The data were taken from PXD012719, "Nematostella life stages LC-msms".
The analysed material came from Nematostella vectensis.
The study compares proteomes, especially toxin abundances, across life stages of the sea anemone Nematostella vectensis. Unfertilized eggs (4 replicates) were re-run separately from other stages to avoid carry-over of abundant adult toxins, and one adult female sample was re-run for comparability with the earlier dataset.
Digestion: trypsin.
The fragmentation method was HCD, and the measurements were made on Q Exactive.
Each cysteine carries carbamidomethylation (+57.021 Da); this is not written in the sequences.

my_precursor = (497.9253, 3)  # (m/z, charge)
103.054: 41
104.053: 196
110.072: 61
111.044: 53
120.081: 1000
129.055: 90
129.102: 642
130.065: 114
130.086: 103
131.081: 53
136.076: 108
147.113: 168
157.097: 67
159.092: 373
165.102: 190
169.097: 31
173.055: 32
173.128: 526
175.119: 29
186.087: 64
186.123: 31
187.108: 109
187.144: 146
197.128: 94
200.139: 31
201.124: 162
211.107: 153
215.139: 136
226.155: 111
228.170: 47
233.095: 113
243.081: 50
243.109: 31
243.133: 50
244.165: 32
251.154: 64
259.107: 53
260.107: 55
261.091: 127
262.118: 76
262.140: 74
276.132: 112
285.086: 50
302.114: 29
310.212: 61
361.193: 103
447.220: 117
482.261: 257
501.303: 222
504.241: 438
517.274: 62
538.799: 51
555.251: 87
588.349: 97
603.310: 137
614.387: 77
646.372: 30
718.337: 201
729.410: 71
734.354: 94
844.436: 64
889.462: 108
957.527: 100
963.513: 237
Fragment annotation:
- 120.081: immonium F
- 129.102: y1-H2O
- 130.086: y1-NH3
- 147.113: y1
- 159.092: immonium W
- 228.170: b2
- 243.109: GGQ internal
- 262.140: y2
- 447.220: y4
- 504.241: y5
- 588.349: b5
- 603.310: y6
- 718.337: y7
- 889.462: b7
ID: VKFNVWDVGGQDK
How sure: 0.99
Next best: none
PTMs: none; Formula: C68H102N18O20; Calculated mass: 1490.7518 Da; Precursor error: +1.5 ppm; Explained intensity: 42%; Cleavages seen: 8 of 12; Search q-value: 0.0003; Precursor neutral mass: 1490.754 Da; Order taken from the database: V1-K2, F3-V5, G10-Q11